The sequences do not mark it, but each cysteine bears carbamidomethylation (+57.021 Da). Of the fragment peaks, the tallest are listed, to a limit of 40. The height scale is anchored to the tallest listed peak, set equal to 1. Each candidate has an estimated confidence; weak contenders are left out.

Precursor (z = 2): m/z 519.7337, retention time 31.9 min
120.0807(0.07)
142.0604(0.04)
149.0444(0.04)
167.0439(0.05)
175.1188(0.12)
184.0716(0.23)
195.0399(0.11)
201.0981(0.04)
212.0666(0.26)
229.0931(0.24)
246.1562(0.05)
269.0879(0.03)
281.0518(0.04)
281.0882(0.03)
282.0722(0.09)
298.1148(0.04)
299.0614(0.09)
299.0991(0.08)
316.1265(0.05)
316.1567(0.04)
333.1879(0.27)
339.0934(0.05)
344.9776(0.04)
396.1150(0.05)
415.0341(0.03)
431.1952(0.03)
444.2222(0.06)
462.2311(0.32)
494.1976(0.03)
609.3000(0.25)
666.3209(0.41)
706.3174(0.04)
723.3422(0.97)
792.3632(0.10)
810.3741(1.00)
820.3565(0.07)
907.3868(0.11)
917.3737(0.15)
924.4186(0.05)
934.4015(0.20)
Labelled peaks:
y1 +R 175.1188
y2 +A 246.1562
y3 +S 333.1879
y4 +E 462.2311
y5 +F 609.3000
y6 +G 666.3209
y7 +G 723.3422
y8 +S 810.3741
y9 +N 924.4186
b2 +NN 229.0931
b3 +S 316.1265
y4-H2O 444.2222
y7-NH3 706.3174
y8-H2O 792.3632
y9-NH3 907.3868
b2-NH3 212.0666
b3-H2O 298.1148
b3-NH3 299.0991
a2 201.0981
Imm-F 120.0807
Best match: NNSGGFESAR
Confidence: very high
Modifications: none
Chemical formula: C41H63N15O17
Calculated monoisotopic mass: 1037.4526 Da
Error: +0.2 ppm
Share of listed intensity explained: 76%
Bond coverage: 9 of 9
Organism: Homo sapiens
Measured neutral mass: 1037.453 Da
Residues whose order the peaks leave open: none

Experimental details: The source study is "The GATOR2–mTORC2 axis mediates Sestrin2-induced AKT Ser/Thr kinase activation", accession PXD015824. The biological source of the sample is Homo sapiens. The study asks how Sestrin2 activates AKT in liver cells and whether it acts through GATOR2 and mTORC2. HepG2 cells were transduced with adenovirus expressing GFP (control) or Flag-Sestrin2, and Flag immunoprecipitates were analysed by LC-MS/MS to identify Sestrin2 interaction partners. The sample: strain: HepG2; material: cell lysate; extract: anti-Flag pull-down; time: 24 h after adenovirus. The digesting enzyme was trypsin. The fragmentation method was HCD, and the measurements were made on Orbitrap Fusion.